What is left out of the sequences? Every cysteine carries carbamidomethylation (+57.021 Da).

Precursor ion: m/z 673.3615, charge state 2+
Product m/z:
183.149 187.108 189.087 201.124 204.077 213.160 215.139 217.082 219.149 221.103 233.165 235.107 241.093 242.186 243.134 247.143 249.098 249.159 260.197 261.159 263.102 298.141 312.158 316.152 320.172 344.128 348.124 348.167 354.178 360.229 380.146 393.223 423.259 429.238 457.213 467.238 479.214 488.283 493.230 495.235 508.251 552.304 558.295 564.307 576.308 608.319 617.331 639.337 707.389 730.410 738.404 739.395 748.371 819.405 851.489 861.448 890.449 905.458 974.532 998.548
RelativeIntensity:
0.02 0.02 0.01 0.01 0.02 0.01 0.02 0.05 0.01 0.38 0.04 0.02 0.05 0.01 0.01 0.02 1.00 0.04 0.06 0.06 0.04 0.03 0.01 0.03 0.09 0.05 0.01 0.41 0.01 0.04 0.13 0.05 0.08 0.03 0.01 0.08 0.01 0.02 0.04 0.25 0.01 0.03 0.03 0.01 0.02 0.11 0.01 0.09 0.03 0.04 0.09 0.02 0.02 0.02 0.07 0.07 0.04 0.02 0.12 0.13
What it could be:
- (-17.03)-QHVFLVSEYLK [firm]
Modifications: cyclisation to pyroglutamate on the N-terminus
Calculated monoisotopic mass: 1344.7078 Da
Error: +0.5 ppm
Explained intensity: 80%
Protein match: Ribonuclease H2 subunit B (RNASEH2B, Q5TBB1)
Observed mass: 1344.708 Da
Order taken from the database: Q1-H2, L10-K11
Peak assignments: [(249.10, "b(2)"), (348.17, "b(3)"), (221.10, "a(2)"), (495.24, "b(4)"), (380.15, "internal SEY"), (998.55, "y(8)"), (608.32, "b(5)"), (320.17, "y(5)²⁺"), (639.34, "y(5)"), (738.40, "y(6)"), (467.24, "a(4)"), (423.26, "y(3)"), (851.49, "y(7)"), (260.20, "y(2)"), (261.16, "internal FL"), (217.08, "internal SE"), (493.23, "internal SEYL"), (360.23, "internal VFL"), (233.17, "internal FL-CO"), (316.15, "internal VSE"), (552.30, "y(4)"), (707.39, "b(6)"), (298.14, "internal VSE-H2O"), (187.11, "internal VS"), (905.46, "b(8)-H2O"), (247.14, "internal VF"), (219.15, "internal VF-CO"), (479.21, "internal VSEY"), (213.16, "internal LV"), (242.19, "y(2)-H2O"), (189.09, "internal SE-CO")]

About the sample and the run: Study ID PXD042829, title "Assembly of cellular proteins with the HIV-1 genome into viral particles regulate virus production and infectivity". The sample material stems from Homo sapiens. Sample details: strain: SupT1; material: whole-cell lysate; dataset: whole-cell proteome. The digesting enzyme was trypsin. Analysis was carried out on Q Exactive. The peak lists were processed by MaxQuant, which moves fragments of known charge to their 1+ m/z.